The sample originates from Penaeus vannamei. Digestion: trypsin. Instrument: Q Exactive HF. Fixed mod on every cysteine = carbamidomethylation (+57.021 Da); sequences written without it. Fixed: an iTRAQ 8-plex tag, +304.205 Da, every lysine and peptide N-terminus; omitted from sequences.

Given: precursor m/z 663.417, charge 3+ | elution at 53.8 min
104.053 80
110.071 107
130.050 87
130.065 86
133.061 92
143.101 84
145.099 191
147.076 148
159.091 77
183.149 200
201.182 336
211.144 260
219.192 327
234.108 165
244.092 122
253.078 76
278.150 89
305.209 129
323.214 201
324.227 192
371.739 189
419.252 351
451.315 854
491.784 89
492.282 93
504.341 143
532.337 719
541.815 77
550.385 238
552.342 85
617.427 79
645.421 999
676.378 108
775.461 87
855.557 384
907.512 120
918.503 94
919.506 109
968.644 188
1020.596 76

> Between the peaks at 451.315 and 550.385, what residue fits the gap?
The match is valine (V): gap 99.070, residue mass 99.068.

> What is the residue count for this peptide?
The peptide is 12 residues long.

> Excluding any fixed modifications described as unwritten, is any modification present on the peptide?
No modification to report.

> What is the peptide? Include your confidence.
NIIPILLDQNVK
Assignment confidence: secure

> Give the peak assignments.
y1+ 451.32 | y2+ 550.39 | y5+ 907.51 | y6+ 1020.60 | b1+ 419.25 | b2+ 532.34 | b3+ 645.42 | b5+ 855.56 | b6+ 968.64 | y4-NH3+ 775.46 | a2+ 504.34 | a3+ 617.43 | internal IP-CO 183.15 | internal IP 211.14 | internal DQ 244.09 | internal IIP 324.23 | tag ion 305.21

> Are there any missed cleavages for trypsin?
The peptide contains none.

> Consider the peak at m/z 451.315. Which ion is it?
The m/z 451.315 peak is y1+, meaning the last residue (K), charge 1+.

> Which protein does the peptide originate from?
Syntaxin-binding protein 1 (C7M84_015566, A0A3R7MTA5), residues 350 to 361.

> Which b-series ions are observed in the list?
b1, b2, b3, b5 and b6.